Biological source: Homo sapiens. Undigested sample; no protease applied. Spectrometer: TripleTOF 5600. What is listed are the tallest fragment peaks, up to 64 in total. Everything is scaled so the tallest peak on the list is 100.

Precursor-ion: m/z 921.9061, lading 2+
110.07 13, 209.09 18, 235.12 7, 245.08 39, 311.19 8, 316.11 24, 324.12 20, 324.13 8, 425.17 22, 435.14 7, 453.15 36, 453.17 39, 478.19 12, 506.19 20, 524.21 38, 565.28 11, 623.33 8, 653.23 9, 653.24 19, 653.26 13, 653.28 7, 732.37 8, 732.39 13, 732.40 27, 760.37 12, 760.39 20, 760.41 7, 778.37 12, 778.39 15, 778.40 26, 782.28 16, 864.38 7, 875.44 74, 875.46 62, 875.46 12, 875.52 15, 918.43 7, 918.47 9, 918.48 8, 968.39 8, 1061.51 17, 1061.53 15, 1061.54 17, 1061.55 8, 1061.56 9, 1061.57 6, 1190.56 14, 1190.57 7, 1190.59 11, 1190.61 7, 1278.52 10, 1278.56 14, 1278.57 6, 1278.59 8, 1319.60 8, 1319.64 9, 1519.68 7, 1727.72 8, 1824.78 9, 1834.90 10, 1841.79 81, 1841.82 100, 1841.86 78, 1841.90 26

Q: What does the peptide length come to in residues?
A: The peptide is 16 residues long.

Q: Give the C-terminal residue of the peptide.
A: Proline [P].

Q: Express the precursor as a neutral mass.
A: Computed: 1841.798 Da. Method: (m/z − 1.00728) × 2.

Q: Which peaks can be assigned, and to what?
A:
y5	565.28
y7	778.40
y8	875.44
y9	1061.53
y10	1190.57
y11	1319.60
y13	1519.68
b2	209.09
b3	324.12
b4	453.17
b5	524.21
b6	653.24
b7	782.28
b11	1278.52
b15	1727.72
b15(2+)	864.38
y7-H2O	760.39
b5-H2O	506.19
a4	425.17
int. PGRPQS	623.33
immonium H	110.07

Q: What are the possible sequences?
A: [-17.0265]-QPDEAEEWPGRPQSHP
Certainty: 0.99

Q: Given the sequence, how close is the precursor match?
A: Taking 921.9057 as the calculated m/z, the error equals +0.4 ppm.

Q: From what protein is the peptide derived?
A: Proline-rich transmembrane protein 3 (PRRT3, Q5FWE3), residues 389 to 404.

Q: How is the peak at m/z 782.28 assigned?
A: The peak at m/z 782.28 is b7: the first 7 residues (QPDEAEE), charge 1+.